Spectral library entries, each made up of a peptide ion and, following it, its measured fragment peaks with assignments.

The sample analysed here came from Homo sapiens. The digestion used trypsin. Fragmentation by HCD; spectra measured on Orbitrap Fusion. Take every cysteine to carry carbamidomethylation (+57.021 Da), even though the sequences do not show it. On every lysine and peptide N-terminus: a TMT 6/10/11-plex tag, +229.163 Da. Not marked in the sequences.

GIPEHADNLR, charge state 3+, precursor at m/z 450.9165
	m/z 110.071, intensità 100 "imm(H)"
	m/z 626.371, intensità 83 "b4"
	m/z 588.310, intensità 76 "y5"
	m/z 400.275, intensità 76 "b2"
	m/z 517.273, intensità 29 "y4"
	m/z 402.246, intensità 27 "y3"
	m/z 598.376, intensità 26 "a4"
	m/z 175.119, intensità 25 "y1"
	m/z 363.188, intensità 23 "y6(2+)"
	m/z 725.369, intensità 23 "y6"
	m/z 372.280, intensità 19 "a2"
	m/z 287.191, intensità 19 "b1"
	m/z 424.250, intensità 17
	m/z 382.218, intensità 16 "b5(2+)"
	m/z 198.631, intensità 15
	m/z 230.170, intensità 13 "tag ion"
	m/z 484.226, intensità 12
	m/z 757.341, intensità 12
	m/z 347.167, intensità 10
	m/z 120.081, intensità 9
	m/z 396.256, intensità 8
	m/z 221.142, intensità 8
	m/z 597.309, intensità 8
	m/z 248.181, intensità 7
	m/z 476.235, intensità 7 "y8(2+)"
	m/z 133.043, intensità 7
	m/z 376.275, intensità 7
	m/z 276.658, intensità 6
	m/z 475.251, intensità 6 "b7(2+)"
	m/z 856.412, intensità 6
	m/z 854.412, intensità 5 "y7"
	m/z 951.464, intensità 5 "y8"
	m/z 242.617, intensità 5
	m/z 158.092, intensità 4 "y1-17"
	m/z 173.454, intensità 4
	m/z 101.071, intensità 4
	m/z 209.103, intensità 4 "internal-HA"
	m/z 301.114, intensità 4 "internal-ADN"
	m/z 385.221, intensità 4 "y3-17"
	m/z 212.629, intensità 4
	m/z 532.350, intensità 4
	m/z 552.309, intensità 4
	m/z 359.216, intensità 4
	m/z 532.272, intensità 3 "b8(2+)"
	m/z 532.773, intensità 3 "y9(2+)"
	m/z 248.070, intensità 3
	m/z 173.463, intensità 3
	m/z 497.330, intensità 3 "b3"
	m/z 836.401, intensità 3 "y7-18"
	m/z 232.111, intensità 3
	m/z 571.283, intensità 3 "y5-17"
	m/z 465.210, intensità 3
	m/z 271.177, intensità 3 "y2-17"
	m/z 112.087, intensità 3 "imm(R-17)"
	m/z 467.830, intensità 3
	m/z 230.077, intensità 3 "internal-DN"
	m/z 231.112, intensità 3
	m/z 625.368, intensità 2
	m/z 368.221, intensità 2
	m/z 249.168, intensità 2
	m/z 181.109, intensità 2 "internal-HA-28"
	m/z 500.246, intensità 2 "y4-17"
	m/z 464.717, intensità 2
	m/z 563.267, intensità 2
Confidence: 99%

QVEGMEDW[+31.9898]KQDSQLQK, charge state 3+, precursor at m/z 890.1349
	m/z 173.460, intensità 100
	m/z 884.130, intensità 83 "precursor-18(3+)"
	m/z 230.170, intensità 45 "tag ion"
	m/z 716.929, intensità 37 "y8(2+)"
	m/z 729.920, intensità 36
	m/z 1018.470, intensità 31 "b7"
	m/z 716.418, intensità 28
	m/z 840.450, intensità 26
	m/z 376.276, intensità 24 "y1"
	m/z 832.510, intensità 23 "y5"
	m/z 1101.556, intensità 19
	m/z 878.794, intensità 18
	m/z 358.229, intensità 18 "b1"
	m/z 697.872, intensità 17
	m/z 1236.554, intensità 16
	m/z 839.781, intensità 15
	m/z 586.340, intensità 15 "b3"
	m/z 845.783, intensità 14
	m/z 885.102, intensità 14
	m/z 816.437, intensità 13
	m/z 504.335, intensità 13 "y2"
	m/z 1050.421, intensità 12
	m/z 815.429, intensità 11
	m/z 909.941, intensità 11 "b11-18(2+)"
	m/z 878.123, intensità 11
	m/z 1110.055, intensità 10
	m/z 879.467, intensità 10
	m/z 1246.626, intensità 10
	m/z 702.879, intensità 10
	m/z 903.445, intensità 9 "b6"
	m/z 204.086, intensità 9
	m/z 862.794, intensità 9
	m/z 619.308, intensità 9
	m/z 643.361, intensità 9 "b4"
	m/z 857.470, intensità 9
	m/z 248.180, intensità 9
	m/z 1162.565, intensità 8
	m/z 1192.555, intensità 8
	m/z 457.297, intensità 8 "b2"
	m/z 301.243, intensità 8
	m/z 868.471, intensità 8
	m/z 1075.600, intensità 8 "y7"
	m/z 990.473, intensità 8 "a7"
	m/z 1017.479, intensità 8 "b13-18(2+)"
	m/z 617.419, intensità 8 "y3"
	m/z 1163.501, intensità 8
	m/z 875.469, intensità 7
	m/z 640.849, intensità 7
	m/z 1080.549, intensità 7
	m/z 330.234, intensità 7 "a1"
	m/z 1176.558, intensità 7
	m/z 754.414, intensità 7
	m/z 744.933, intensità 7
	m/z 1147.075, intensità 7
	m/z 1212.112, intensità 7
	m/z 138.055, intensità 7
	m/z 173.149, intensità 6
	m/z 695.402, intensità 6
	m/z 947.534, intensità 6 "y6"
	m/z 1926.879, intensità 6
	m/z 744.434, intensità 6
	m/z 962.503, intensità 6
	m/z 839.442, intensità 6
	m/z 1182.112, intensità 6
Confidence: 90%

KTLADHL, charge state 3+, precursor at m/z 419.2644
	m/z 494.315, intensità 100 "b5(2+)"
	m/z 110.071, intensità 58 "imm(H)"
	m/z 230.170, intensità 13 "tag ion"
	m/z 493.815, intensità 10
	m/z 832.507, intensità 9
	m/z 458.323, intensità 9
	m/z 376.275, intensità 8
	m/z 401.283, intensità 8 "b3(2+)"
	m/z 436.802, intensità 7 "b4(2+)"
	m/z 248.180, intensità 7
	m/z 269.160, intensità 5 "y2"
	m/z 830.499, intensità 5
	m/z 366.234, intensità 5
	m/z 173.458, intensità 5
	m/z 381.569, intensità 5
	m/z 445.315, intensità 4
	m/z 375.565, intensità 4
	m/z 360.230, intensità 4
	m/z 413.260, intensità 4 "precursor-18(3+)"
	m/z 387.285, intensità 4
	m/z 344.741, intensità 3 "b2(2+)"
	m/z 562.845, intensità 3 "b6(2+)"
	m/z 489.359, intensità 3
	m/z 553.840, intensità 3 "b6-18(2+)"
	m/z 132.102, intensità 3 "y1"
	m/z 422.805, intensità 3
	m/z 343.254, intensità 2
	m/z 987.626, intensità 2 "b5"
	m/z 548.846, intensità 2
	m/z 226.662, intensità 2
	m/z 665.383, intensità 2
	m/z 156.077, intensità 2
	m/z 503.320, intensità 2
	m/z 485.785, intensità 2
	m/z 515.303, intensità 2
	m/z 251.150, intensità 2 "y2-18"
	m/z 175.119, intensità 2
	m/z 280.220, intensità 2
	m/z 668.389, intensità 2
	m/z 829.500, intensità 2
	m/z 225.098, intensità 2 "internal-DH-28"
	m/z 471.289, intensità 1
	m/z 120.081, intensità 1
	m/z 253.093, intensità 1 "internal-DH"
	m/z 542.330, intensità 1
	m/z 236.066, intensità 1
	m/z 551.335, intensità 1
	m/z 369.562, intensità 1
	m/z 550.832, intensità 1
	m/z 470.285, intensità 1
	m/z 294.217, intensità 1 "b1(2+)"
	m/z 541.828, intensità 1
	m/z 718.479, intensità 1
	m/z 240.660, intensità 1
	m/z 485.286, intensità 1
	m/z 549.831, intensità 1
	m/z 330.744, intensità 1
	m/z 436.305, intensità 1
Confidence: 98%